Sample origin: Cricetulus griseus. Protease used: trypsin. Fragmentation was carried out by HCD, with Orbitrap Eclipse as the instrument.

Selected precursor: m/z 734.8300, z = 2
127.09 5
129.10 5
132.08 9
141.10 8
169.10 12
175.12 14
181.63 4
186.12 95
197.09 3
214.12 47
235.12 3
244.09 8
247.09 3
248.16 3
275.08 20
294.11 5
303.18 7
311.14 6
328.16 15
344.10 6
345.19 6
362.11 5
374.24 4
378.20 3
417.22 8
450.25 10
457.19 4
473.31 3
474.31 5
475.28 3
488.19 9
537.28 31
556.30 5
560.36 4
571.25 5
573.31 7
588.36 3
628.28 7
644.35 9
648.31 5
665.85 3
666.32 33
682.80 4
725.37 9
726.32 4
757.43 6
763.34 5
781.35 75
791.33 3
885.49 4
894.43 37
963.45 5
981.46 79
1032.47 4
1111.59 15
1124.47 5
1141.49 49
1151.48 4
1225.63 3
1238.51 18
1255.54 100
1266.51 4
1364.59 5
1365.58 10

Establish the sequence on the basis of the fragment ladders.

Precursor: m/z 734.8300; charge: 2+; neutral mass: 1467.645 Da.

y ladder from the C-terminus, baseline water + proton = 19.018:
y1 175.12: +156.10 = R
y2 303.18: +128.06 = Q
y3 450.25: +147.07 = F
y4 537.28: +87.03 = S
y5 666.32: +129.04 = E
y6 781.35: +115.03 = D
y7 894.43: +113.08 = L/I
y8 981.46: +87.03 = S
y9 1141.49: +160.03 = C(+57.02)
y10 1255.54: +114.05 = N
What remains between the final y ion and the whole peptide (MH+)? 213.11 = a gap that fits G + R, or N + V (order open)

Reading the b ions from the N-terminus, with a proton (1.007) as the start:
b2 214.12: +213.11 = a gap that fits G + R, or N + V (order open)
b3 328.16: +114.04 = N
b4 488.19: +160.03 = C(+57.02)

These steps get as far as <213.11>NC(cam)SLDESFQR, leaving the gaps open. Leu and Ile weigh the same, so both are written L.

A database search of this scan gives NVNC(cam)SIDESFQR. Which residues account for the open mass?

Gap 213.11 -> NV (213.111)
The peptide's calculated mass is 1467.641 Da.

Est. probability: 0.99
Identified fragments:
ion	m/z
y(1)	175.12
a(2)	186.12
b(2)-NH3	197.09
b(2)	214.12
internal NC(cam)-CO	247.09
internal NC(cam)	275.08
y(2)	303.18
b(3)-NH3	311.14
b(3)	328.16
internal NC(cam)S-H2O	344.10
internal NC(cam)S	362.11
y(3)	450.25
b(4)	488.19
y(4)	537.28
y(9)++	571.25
y(10)++	628.28
y(5)-H2O	648.31
y(5)	666.32
prec-NH3++	726.32
y(6)-H2O	763.34
y(6)	781.35
y(7)	894.43
y(8)-H2O	963.45
y(8)	981.46
y(9)-NH3	1124.47
y(9)	1141.49
y(10)-NH3	1238.51
y(10)	1255.54